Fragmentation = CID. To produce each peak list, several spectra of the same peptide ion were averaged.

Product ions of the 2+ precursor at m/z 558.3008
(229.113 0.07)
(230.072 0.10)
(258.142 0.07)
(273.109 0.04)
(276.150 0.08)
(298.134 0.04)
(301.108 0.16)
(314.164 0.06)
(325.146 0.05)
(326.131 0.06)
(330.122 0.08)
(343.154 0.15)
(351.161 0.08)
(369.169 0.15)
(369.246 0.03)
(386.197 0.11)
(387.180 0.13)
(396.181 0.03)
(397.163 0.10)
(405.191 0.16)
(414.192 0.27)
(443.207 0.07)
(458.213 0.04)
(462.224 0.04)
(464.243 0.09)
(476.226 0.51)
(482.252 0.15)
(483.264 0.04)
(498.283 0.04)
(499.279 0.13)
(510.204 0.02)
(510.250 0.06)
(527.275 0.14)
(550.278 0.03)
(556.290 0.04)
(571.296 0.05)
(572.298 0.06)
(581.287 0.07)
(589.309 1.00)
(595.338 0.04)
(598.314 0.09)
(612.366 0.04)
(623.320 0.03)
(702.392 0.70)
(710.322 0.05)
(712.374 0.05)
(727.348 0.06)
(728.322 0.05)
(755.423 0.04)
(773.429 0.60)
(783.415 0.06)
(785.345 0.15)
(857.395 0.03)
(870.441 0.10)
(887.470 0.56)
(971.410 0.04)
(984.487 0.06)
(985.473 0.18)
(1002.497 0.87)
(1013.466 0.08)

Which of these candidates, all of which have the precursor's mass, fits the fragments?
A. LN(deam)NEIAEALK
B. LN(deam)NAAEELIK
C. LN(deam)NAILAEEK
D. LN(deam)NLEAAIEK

C
Count the b and y ions that match: 6 for A, 7 for B, 12 for C and 7 for D.

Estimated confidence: almost certain
Peak assignments:
229.113	b2
230.072	int. N(deam)N
258.142	y2-H2O
276.150	y2
301.108	int. N(deam)NA
314.164	int. LAE
325.146	b3-H2O
326.131	b3-NH3
330.122	int. AEE
343.154	b3
369.246	int. AILA
386.197	a4
387.180	y3-H2O
396.181	b4-H2O
397.163	b4-NH3
405.191	y3
414.192	b4
443.207	int. LAEE
458.213	y4-H2O
476.226	y4
499.279	a5
510.250	b5-NH3
527.275	b5
571.296	y5-H2O
589.309	y5
702.392	y6
755.423	y7-H2O
773.429	y7
870.441	y8-NH3
887.470	y8
984.487	y9-H2O
985.473	y9-NH3
1002.497	y9